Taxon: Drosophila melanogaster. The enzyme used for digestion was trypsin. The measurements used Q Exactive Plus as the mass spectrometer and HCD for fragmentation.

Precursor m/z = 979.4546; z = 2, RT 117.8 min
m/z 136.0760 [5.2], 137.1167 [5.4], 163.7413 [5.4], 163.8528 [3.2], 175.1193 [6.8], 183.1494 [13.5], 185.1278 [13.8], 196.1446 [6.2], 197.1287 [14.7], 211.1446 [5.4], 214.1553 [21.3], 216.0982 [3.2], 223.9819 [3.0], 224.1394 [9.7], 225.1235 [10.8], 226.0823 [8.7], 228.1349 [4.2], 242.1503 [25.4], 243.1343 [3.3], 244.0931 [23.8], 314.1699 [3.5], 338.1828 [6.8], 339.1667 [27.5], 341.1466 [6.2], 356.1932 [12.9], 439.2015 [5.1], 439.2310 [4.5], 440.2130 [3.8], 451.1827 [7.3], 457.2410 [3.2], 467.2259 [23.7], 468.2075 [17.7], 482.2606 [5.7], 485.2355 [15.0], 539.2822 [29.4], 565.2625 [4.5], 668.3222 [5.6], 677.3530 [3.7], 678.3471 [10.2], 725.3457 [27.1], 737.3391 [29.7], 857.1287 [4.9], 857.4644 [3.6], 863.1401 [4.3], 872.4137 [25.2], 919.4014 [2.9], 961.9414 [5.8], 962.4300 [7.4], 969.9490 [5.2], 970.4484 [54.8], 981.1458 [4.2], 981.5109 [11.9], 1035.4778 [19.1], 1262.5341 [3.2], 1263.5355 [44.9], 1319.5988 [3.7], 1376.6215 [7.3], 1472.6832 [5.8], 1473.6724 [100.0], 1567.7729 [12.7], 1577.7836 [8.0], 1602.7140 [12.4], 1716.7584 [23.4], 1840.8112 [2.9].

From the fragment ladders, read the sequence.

Precursor m/z = 979.4546, charge = 2+, neutral mass = 1956.895 Da.

y series from the C-terminal end, starting value H2O + H+ (19.018):
y1 185.1278: +166.1100 = R(+10.01)
y2 314.1699: +129.0421 = E
y4 482.2606: +168.0907 = a gap consistent with A + P
y5 539.2822: +57.0216 = G
y6 668.3222: +129.0400 = E
y7 725.3457: +57.0235 = G
y8 872.4137: +147.0680 = F
y9 1035.4778: +163.0641 = Y
y10 1263.5355: +228.0577 = C(+125.05)
y11 1376.6215: +113.0860 = L/I
y12 1473.6724: +97.0509 = P
y13 1602.7140: +129.0416 = E
y14 1716.7584: +114.0444 = N
Final y -> MH+: 241.14 = a gap consistent with L/I + Q

b ions: N-terminus first, starting mass one proton (1.007):
b2 242.1503: +241.1430 = a gap consistent with L/I + Q
b3 356.1932: +114.0429 = N
b4 485.2355: +129.0423 = E

These steps get as far as <241.1430>NEPLC[Nethylmaleimide]YFGEG<168.0907>ER[Label:13C(6)15N(4)], leaving the gaps open. Any L could be I.

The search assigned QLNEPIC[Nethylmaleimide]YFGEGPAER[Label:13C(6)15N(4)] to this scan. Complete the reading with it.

Gap 241.1430 -> QL (241.143)
Gap 168.0907 -> PA (168.090)
Whole peptide: calculated 1956.892 Da, measured 1956.895.

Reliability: almost certain
Ions assigned:
| m/z | ion |
|---|---|
| 136.0760 | Imm-Y |
| 183.1494 | int. PI-CO |
| 185.1278 | y(1) |
| 211.1446 | int. PI |
| 214.1553 | a(2) |
| 216.0982 | int. NE-CO |
| 224.1394 | b(2)-H2O |
| 225.1235 | b(2)-NH3 |
| 226.0823 | int. NE-H2O |
| 228.1349 | int. LN |
| 242.1503 | b(2) |
| 244.0931 | int. NE |
| 314.1699 | y(2) |
| 338.1828 | b(3)-H2O |
| 339.1667 | b(3)-NH3 |
| 341.1466 | int. NEP |
| 356.1932 | b(3) |
| 439.2015 | int. PIC[Nethylmaleimide] |
| 457.2410 | a(4) |
| 467.2259 | b(4)-H2O |
| 468.2075 | b(4)-NH3 |
| 482.2606 | y(4) |
| 485.2355 | b(4) |
| 539.2822 | y(5) |
| 565.2625 | b(5)-NH3 |
| 668.3222 | y(6) |
| 678.3471 | b(6)-NH3 |
| 725.3457 | y(7) |
| 737.3391 | y(12)++ |
| 872.4137 | y(8) |
| 970.4484 | parent-H2O++ |
| 1035.4778 | y(9) |
| 1263.5355 | y(10) |
| 1376.6215 | y(11) |
| 1473.6724 | y(12) |
| 1602.7140 | y(13) |
| 1716.7584 | y(14) |